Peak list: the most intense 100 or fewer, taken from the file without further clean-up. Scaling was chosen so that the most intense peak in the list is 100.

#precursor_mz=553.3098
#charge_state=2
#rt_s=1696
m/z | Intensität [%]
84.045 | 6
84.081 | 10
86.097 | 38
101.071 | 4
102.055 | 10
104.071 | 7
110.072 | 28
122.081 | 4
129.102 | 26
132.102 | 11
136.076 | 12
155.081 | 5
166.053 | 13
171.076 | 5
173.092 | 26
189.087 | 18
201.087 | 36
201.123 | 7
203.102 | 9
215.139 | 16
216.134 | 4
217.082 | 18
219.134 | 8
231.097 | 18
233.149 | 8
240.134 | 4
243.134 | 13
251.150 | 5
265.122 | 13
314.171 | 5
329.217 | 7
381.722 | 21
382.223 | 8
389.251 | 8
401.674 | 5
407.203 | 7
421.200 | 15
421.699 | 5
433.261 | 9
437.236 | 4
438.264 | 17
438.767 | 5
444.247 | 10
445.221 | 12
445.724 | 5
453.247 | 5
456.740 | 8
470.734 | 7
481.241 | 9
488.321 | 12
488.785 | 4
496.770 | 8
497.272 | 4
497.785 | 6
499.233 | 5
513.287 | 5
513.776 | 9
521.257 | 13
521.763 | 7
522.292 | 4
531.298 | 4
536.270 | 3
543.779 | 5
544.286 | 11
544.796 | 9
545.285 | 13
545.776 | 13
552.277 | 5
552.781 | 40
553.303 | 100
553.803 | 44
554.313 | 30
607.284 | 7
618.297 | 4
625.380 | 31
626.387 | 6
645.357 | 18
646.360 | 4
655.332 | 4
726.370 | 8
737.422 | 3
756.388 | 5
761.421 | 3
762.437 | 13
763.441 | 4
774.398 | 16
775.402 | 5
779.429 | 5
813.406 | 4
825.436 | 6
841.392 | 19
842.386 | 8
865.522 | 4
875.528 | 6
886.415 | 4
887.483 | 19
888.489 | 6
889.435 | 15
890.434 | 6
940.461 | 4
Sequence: TELHHVRTL
Conf.: 0.99
Error: +1.0 ppm | Share of listed intensity explained: 27% | Bonds covered: 7 of 8 | Observed mass: 1104.605 Da
Marked peaks:
  132.102 y1
  233.149 y2
  389.251 y3
  488.321 y4
  625.380 y5
  762.437 y6
  381.722 y6 2+
  875.528 y7
  438.264 y7 2+
  231.097 b2
  481.241 b4
  618.297 b5
  437.236 b7 2+
  215.139 y2-H2O
  203.102 a2
  453.247 a4
  544.796 precursor-NH3 2+
  84.045 immonium E-H2O
  86.097 immonium L/I
  102.055 immonium E
  110.072 immonium H
  382.223 y6 2+ isotope
  438.767 y7 2+ isotope
  626.387 y5 isotope
  763.441 y6 isotope

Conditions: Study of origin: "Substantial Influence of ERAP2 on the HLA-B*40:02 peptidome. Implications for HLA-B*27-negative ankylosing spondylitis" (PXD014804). Material from Homo sapiens was analysed. Undigested sample; no protease applied. Setup: Q Exactive, HCD.